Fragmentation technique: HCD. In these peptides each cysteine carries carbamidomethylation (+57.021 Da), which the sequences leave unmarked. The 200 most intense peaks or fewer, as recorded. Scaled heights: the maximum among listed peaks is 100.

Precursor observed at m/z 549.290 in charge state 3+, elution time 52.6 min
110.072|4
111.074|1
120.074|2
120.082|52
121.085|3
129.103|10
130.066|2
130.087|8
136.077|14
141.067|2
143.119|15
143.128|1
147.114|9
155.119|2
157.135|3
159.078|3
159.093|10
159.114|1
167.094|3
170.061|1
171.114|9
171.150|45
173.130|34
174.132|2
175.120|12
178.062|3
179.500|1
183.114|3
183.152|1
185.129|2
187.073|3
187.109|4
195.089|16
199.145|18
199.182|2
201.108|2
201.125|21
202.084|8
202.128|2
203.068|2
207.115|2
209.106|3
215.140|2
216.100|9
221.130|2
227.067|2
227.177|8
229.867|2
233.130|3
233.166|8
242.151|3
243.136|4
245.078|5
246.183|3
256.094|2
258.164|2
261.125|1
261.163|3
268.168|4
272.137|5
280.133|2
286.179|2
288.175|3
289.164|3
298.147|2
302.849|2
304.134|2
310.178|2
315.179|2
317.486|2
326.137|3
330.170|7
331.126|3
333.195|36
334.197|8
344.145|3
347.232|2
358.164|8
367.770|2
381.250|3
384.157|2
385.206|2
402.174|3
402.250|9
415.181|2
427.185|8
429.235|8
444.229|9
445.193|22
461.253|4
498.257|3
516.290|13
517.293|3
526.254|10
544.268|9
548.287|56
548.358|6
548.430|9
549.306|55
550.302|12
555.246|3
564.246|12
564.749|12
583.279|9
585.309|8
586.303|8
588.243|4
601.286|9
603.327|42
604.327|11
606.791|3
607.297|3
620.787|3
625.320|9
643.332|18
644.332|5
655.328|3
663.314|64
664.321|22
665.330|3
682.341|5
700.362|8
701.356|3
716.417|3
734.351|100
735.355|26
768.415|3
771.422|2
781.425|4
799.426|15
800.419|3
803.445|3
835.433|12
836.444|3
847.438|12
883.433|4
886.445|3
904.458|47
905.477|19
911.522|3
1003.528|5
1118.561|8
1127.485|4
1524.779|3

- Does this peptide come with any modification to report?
  No, nothing to report.

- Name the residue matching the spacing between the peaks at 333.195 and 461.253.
  Here the gap is 128.058, a match for glutamine (Q) with its residue mass of 128.059.

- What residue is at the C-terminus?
  K, lysine.

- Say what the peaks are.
  147.11 is y1 +K | 333.20 is y2 +W | 461.25 is y3 +Q | 663.31 is y5 +DS | 734.35 is y6 +A | 847.44 is y7 +L | 904.46 is y8 +G | 1003.53 is y9 +V | 1118.56 is y10 +D | 199.15 is b2 +VV | 286.18 is b3 +S | 643.33 is b6 +LED | 799.43 is b8 +VG | 129.10 is y1-H2O | 130.09 is y1-NH3 | 444.23 is y3-NH3 | 886.45 is y8-H2O | 268.17 is b3-H2O | 381.25 is b4-H2O | 625.32 is b6-H2O | 171.15 is a2 | 143.12 is int. GL-CO | 157.14 is int. LA-CO | 159.08 is int. AD-CO | 159.11 is int. VS-CO | 171.11 is int. GL | 173.13 is int. SL-CO | 183.11 is int. SL-H2O | 185.13 is int. LA | 187.07 is int. AD | 187.11 is int. VS | 201.13 is int. SL | 203.07 is int. DS | 215.14 is int. LE-CO | 216.10 is int. SQ | 227.07 is int. ED-H2O | 242.15 is int. GLA | 243.14 is int. LE | 245.08 is int. ED | 326.14 is int. EDV-H2O | 330.17 is int. SLE | 331.13 is int. DSQ | 344.15 is int. EDV | 358.16 is int. LED | 429.24 is int. VSLE | 445.19 is int. SLED | 159.09 is immonium W | 174.13 is int. SL-CO isotope | 202.13 is int. SL isotope | 334.20 is y2 isotope | 644.33 is b6 isotope | 664.32 is y5 isotope | 665.33 is y5 2nd isotope | 735.36 is y6 isotope

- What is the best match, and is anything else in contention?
  VVSLEDVGLADSQWK
Match confidence: 0.99

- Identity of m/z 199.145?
  At m/z 199.145 the ion is b2, which denotes the first 2 residues (VV), charge 1+.

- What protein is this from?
  Thrombospondin-2 (THBS2, P35442), residues 136 to 150.

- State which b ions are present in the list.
  b2, b3, b6 and b8.